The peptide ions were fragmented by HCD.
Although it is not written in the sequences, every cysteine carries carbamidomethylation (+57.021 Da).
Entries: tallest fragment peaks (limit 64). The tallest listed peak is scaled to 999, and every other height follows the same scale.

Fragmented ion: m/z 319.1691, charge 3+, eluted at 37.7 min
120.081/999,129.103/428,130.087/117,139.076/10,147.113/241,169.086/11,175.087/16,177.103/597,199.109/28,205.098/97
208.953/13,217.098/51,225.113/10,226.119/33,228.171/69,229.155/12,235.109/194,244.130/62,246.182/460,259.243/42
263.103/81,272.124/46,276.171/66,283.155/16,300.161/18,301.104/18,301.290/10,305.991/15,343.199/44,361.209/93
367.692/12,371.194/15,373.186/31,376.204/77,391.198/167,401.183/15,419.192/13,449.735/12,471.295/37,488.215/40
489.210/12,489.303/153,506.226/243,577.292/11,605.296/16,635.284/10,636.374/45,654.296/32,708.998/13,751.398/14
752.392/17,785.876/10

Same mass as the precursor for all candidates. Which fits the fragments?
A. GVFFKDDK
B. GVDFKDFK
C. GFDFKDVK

Pick C, GFDFKDVK. A count of matched b and y ions gives 2 for A, 4 for B and 9 for C.

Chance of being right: 99%
Peak identities: imm(F) = 120.081, y1-H2O = 129.103, y1-NH3 = 130.087, y1 = 147.113, a2 = 177.103, b2 = 205.098, y2-H2O = 228.171, y2-NH3 = 229.155, int(FD-CO) = 235.109, int(KD) = 244.130, y2 = 246.182, int(FD) = 263.103, int(FK) = 276.171, y7^3 = 300.161, y3-H2O = 343.199, y3 = 361.209, y6-NH3^2 = 367.692, y6^2 = 376.204, int(DFK) = 391.198, y7^2 = 449.735, y4-H2O = 471.295, y4 = 489.303, int(DFKD) = 506.226, y5 = 636.374, y6 = 751.398